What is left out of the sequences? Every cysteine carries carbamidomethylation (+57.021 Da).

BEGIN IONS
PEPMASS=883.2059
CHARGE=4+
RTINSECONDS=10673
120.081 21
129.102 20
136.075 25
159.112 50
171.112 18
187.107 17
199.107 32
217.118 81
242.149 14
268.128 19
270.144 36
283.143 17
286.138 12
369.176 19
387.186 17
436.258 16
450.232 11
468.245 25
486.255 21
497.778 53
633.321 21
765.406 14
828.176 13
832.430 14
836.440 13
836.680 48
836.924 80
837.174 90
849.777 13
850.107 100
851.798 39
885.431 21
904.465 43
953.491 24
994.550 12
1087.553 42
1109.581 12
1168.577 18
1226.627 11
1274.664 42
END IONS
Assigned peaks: 765.41 = y6, 994.55 = y8, 497.78 = y8^2, 1109.58 = y9, 832.43 = y15^2, 1274.66 = y24^2, 850.11 = y24^3, 904.47 = y25^3, 953.49 = y26^3, 836.68 = y31^4, 187.11 = b2, 159.11 = a2, 268.13 = int. PTS-H2O, 286.14 = int. PTS, 387.19 = int. PTST, 486.26 = int. PTSTV, 633.32 = int. PTSTVF, 120.08 = Imm-F, 136.08 = Imm-Y, 836.92 = y31^4+i, 837.17 = y31^4+2i
Interpretation: SVPTSTVFYPSDGVATEKAVELAAN[Deamidated]TKGICFIR
Confidence: 0.90
Calculated monoisotopic mass: 3528.7810 Da
Bond coverage: 8 of 32
Taxon: Homo sapiens

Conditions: The sample was taken from Homo sapiens. The sample: material: prostate tissue (FFPE radical prostatectomy); extract: whole cell protein extract, SAX fractionated; method: Super-SILAC spike-in reference, Q Exactive. Cleaved with trypsin. Fragmentation was carried out by HCD.